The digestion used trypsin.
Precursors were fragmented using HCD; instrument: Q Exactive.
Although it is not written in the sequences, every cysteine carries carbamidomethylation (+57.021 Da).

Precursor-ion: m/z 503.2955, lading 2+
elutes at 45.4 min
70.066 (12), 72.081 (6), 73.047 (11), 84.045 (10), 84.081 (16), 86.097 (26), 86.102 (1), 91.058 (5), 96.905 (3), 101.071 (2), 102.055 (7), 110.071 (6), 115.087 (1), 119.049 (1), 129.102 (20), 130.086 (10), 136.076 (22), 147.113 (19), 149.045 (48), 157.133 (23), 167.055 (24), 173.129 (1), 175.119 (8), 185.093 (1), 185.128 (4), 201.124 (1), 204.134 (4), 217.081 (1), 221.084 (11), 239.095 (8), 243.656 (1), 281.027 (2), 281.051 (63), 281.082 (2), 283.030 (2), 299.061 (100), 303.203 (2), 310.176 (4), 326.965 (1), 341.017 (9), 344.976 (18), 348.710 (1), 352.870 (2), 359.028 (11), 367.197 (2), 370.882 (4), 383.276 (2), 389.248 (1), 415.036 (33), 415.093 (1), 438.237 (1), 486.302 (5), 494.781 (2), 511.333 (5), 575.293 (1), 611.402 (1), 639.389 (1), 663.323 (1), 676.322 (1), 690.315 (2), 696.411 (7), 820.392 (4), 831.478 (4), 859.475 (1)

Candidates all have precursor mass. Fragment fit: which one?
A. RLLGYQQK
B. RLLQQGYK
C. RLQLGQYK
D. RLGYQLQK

It's B: RLLQQGYK. Per candidate, the matched b and y ions number 3 for A, 9 for B, 7 for C and 2 for D.

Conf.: high, 99%
Peaks accounted for: 86.097 is immonium L/I | 136.076 is immonium Y | 129.102 is y1-H2O | 147.113 is y1 | 84.081 is immonium K-NH3 | 84.045 is immonium Q-NH3 | 130.086 is y1-NH3 | 696.411 is b6 | 511.333 is b4 | 310.176 is y2 | 831.478 is a7 | 367.197 is y3 | 383.276 is b3 | 101.071 is immonium Q | 494.781 is prec-NH3^2 | 639.389 is b5 | 348.710 is b6^2 | 859.475 is b7